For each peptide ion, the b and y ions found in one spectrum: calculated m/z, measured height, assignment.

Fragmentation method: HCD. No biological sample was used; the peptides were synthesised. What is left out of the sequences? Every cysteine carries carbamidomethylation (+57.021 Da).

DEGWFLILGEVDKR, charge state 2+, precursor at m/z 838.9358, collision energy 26
175.119 [11%] [y1]
245.077 [5%] [b2]
302.098 [16%] [b3]
303.214 [47%] [y2]
488.178 [26%] [b4]
517.309 [5%] [y4]
595.351 [21%] [y10²⁺]
635.246 [21%] [b5]
646.352 [11%] [y5]
688.390 [16%] [y11²⁺]
703.373 [84%] [y6]
716.901 [32%] [y12²⁺]
748.330 [42%] [b6]
781.422 [26%] [y13²⁺]
816.457 [100%] [y7]
861.414 [32%] [b7]
929.541 [68%] [y8]
974.498 [16%] [b8]
1042.625 [58%] [y9]
1189.694 [53%] [y10]

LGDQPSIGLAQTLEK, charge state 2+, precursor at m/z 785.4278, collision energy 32
147.113 [5%] [y1]
171.113 [11%] [b2]
276.155 [7%] [y2]
286.140 [24%] [b3]
389.239 [6%] [y3]
414.198 [21%] [b4]
490.287 [11%] [y4]
511.251 [1%] [b5]
578.832 [16%] [y11²⁺]
598.283 [2%] [b6]
618.346 [9%] [y5]
689.383 [21%] [y6]
711.367 [2%] [b7]
802.467 [9%] [y7]
859.488 [61%] [y8]
972.572 [15%] [y9]
1059.604 [18%] [y10]
1156.657 [100%] [y11]
1456.764 [2%] [y14]

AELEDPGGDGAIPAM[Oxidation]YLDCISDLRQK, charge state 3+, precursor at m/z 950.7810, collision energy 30
147.113 [1%] [y1]
201.087 [100%] [b2]
272.682 [1%] [y4²⁺]
314.171 [41%] [b3]
431.272 [8%] [y3]
443.214 [18%] [b4]
510.269 [5%] [y8²⁺]
544.357 [44%] [y4]
558.241 [25%] [b5]
567.782 [4%] [y9²⁺]
624.324 [2%] [y10²⁺]
655.293 [6%] [b6]
659.383 [7%] [y5]
705.856 [4%] [y11²⁺]
712.315 [4%] [b7]
746.416 [24%] [y6]
769.336 [2%] [b8]
779.374 [4%] [y12²⁺]
814.892 [2%] [y13²⁺]
859.500 [7%] [y7]
863.419 [82%] [y14²⁺]
884.363 [2%] [b9]
919.961 [15%] [y15²⁺]
955.479 [4%] [y16²⁺]
983.990 [23%] [y17²⁺]
1012.422 [5%] [b11]
1019.530 [31%] [y8]
1041.503 [4%] [y18²⁺]
1070.014 [8%] [y19²⁺]
1098.525 [12%] [y20²⁺]
1125.506 [6%] [b12]
1134.557 [21%] [y9]
1147.051 [74%] [y21²⁺]
1204.565 [11%] [y22²⁺]
1247.641 [12%] [y10]
1269.086 [5%] [y23²⁺]
1410.705 [9%] [y11]
1557.740 [2%] [y12]
1725.830 [18%] [y14]

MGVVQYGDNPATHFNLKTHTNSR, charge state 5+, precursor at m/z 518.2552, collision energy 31
175.119 [10%] [y1]
189.069 [31%] [b2]
262.151 [3%] [y2]
288.138 [74%] [b3]
307.654 [15%] [y5²⁺]
358.178 [11%] [y6²⁺]
376.194 [7%] [y3]
387.206 [38%] [b4]
422.225 [8%] [y7²⁺]
452.237 [13%] [y11³⁺]
477.242 [21%] [y4]
478.767 [3%] [y8²⁺]
485.920 [13%] [y12³⁺]
509.599 [15%] [y13³⁺]
515.265 [33%] [b5]
535.789 [8%] [y9²⁺]
541.950 [100%] [y14³⁺]
579.964 [23%] [y15³⁺]
609.323 [23%] [y10²⁺]
614.300 [31%] [y5]
618.306 [8%] [y16³⁺]
637.314 [21%] [y17³⁺]
677.852 [43%] [y11²⁺]
691.668 [18%] [y18³⁺]
715.348 [36%] [y6]
728.376 [41%] [y12²⁺]
763.895 [28%] [y13²⁺]
812.421 [49%] [y14²⁺]
843.443 [13%] [y7]
850.376 [5%] [b8]
869.443 [3%] [y15²⁺]
926.956 [5%] [y16²⁺]
955.467 [7%] [y17²⁺]
1070.570 [8%] [y9]
1217.639 [3%] [y10]

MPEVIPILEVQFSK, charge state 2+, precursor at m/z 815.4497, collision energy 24
229.101 [5%] [b2]
234.145 [2%] [y2]
358.143 [14%] [b3]
381.213 [3%] [y3]
457.212 [39%] [b4]
509.272 [2%] [y4]
530.805 [4%] [y9²⁺]
570.296 [50%] [b5]
587.348 [2%] [y10²⁺]
608.340 [2%] [y5]
667.348 [1%] [b6]
737.383 [3%] [y6]
749.929 [14%] [y13²⁺]
780.432 [1%] [b7]
850.467 [3%] [y7]
963.551 [2%] [y8]
1060.604 [100%] [y9]
1173.688 [16%] [y10]
1272.756 [5%] [y11]
1401.799 [4%] [y12]
1498.852 [1%] [y13]

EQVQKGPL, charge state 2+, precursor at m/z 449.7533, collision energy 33
132.102 [2%] [y1]
229.155 [53%] [y2]
258.108 [28%] [b2]
286.176 [31%] [y3]
321.203 [7%] [y6²⁺]
357.177 [2%] [b3]
414.271 [100%] [y4]
542.330 [54%] [y5]
641.398 [42%] [y6]
670.352 [5%] [b6]

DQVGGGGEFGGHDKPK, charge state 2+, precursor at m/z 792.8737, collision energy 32
147.113 [2%] [y1]
244.093 [100%] [b2]
244.166 [27%] [y2]
343.161 [10%] [b3]
372.261 [11%] [y3]
400.183 [2%] [b4]
457.204 [3%] [b5]
487.287 [5%] [y4]
514.226 [4%] [b6]
564.775 [3%] [y11²⁺]
571.247 [1%] [b7]
593.286 [8%] [y12²⁺]
621.797 [29%] [y13²⁺]
624.346 [4%] [y5]
671.331 [30%] [y14²⁺]
681.368 [5%] [y6]
700.290 [4%] [b8]
735.360 [7%] [y15²⁺]
738.389 [13%] [y7]
885.458 [15%] [y8]
1014.500 [4%] [y9]
1071.522 [7%] [y10]
1098.460 [7%] [b12]
1128.543 [9%] [y11]
1185.565 [15%] [y12]
1213.487 [6%] [b13]
1242.586 [68%] [y13]
1341.655 [26%] [y14]

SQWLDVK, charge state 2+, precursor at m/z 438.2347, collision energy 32
147.113 [42%] [y1]
216.098 [71%] [b2]
246.181 [94%] [y2]
361.208 [48%] [y3]
402.177 [7%] [b3]
474.292 [30%] [y4]
515.261 [1%] [b4]
660.372 [100%] [y5]